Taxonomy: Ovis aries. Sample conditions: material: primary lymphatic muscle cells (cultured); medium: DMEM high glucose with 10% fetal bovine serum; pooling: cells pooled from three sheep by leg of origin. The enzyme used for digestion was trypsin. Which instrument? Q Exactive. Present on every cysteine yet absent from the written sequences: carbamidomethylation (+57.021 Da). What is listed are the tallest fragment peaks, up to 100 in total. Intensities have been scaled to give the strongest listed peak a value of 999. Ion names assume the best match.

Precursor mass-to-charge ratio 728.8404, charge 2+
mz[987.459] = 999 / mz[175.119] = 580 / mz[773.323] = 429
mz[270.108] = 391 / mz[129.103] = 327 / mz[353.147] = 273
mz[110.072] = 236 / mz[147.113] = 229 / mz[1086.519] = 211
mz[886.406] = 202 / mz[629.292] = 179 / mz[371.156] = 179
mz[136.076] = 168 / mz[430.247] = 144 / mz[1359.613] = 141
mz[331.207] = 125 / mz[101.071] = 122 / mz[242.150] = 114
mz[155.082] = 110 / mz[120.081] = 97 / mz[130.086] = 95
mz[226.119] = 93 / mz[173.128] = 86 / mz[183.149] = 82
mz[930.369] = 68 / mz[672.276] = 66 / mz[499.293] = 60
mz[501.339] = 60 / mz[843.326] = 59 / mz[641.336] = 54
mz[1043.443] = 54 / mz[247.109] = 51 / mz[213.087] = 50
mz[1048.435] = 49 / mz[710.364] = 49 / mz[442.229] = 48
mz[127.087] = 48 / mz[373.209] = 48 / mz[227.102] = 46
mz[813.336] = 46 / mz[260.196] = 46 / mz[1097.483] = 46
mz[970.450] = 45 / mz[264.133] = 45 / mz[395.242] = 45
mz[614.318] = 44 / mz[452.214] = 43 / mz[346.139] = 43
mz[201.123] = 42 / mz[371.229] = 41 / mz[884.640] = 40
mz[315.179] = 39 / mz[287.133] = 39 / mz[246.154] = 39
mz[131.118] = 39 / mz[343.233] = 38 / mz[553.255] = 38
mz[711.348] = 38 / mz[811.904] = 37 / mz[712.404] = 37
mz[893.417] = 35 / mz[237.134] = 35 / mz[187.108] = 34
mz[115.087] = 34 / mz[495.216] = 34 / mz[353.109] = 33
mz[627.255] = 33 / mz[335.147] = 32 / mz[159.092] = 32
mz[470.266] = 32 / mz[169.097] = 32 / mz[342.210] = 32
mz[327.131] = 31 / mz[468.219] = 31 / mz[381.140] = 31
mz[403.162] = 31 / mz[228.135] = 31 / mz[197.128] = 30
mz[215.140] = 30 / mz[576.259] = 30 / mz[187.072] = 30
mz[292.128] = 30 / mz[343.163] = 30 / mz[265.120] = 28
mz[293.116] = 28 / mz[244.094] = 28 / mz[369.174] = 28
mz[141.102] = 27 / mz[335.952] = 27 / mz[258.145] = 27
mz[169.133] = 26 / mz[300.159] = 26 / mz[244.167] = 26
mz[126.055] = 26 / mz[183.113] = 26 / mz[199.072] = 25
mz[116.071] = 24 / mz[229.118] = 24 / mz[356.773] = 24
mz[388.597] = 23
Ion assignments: [(175.119, "y1 +R"), (672.276, "y5"), (773.323, "y6 +T"), (886.406, "y7 +I"), (987.459, "y8 +T"), (1086.519, "y9 +V"), (1359.613, "y12 +GDT"), (155.082, "b2 +PG"), (270.108, "b3 +D"), (371.156, "b4 +T"), (495.216, "y4-NH3"), (353.147, "b4-H2O"), (452.214, "b5-H2O"), (553.255, "b6-H2O"), (127.087, "a2"), (343.163, "a4"), (173.128, "int. TV-CO"), (183.113, "int. TV-H2O"), (197.128, "int. TI-H2O"), (201.123, "int. TV"), (215.140, "int. TI"), (136.076, "Y immonium")]
Possible identities:
1) PGDTVTITCSSYR | high, 99%
PTMs: only the fixed ones | Elemental formula: C60H97N17O23S | Calculated mass: 1455.6664 Da | Cleavages seen: 9 of 12 | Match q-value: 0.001 | Neutral mass: 1455.666 Da | Order not shown by the fragments: C9-Y12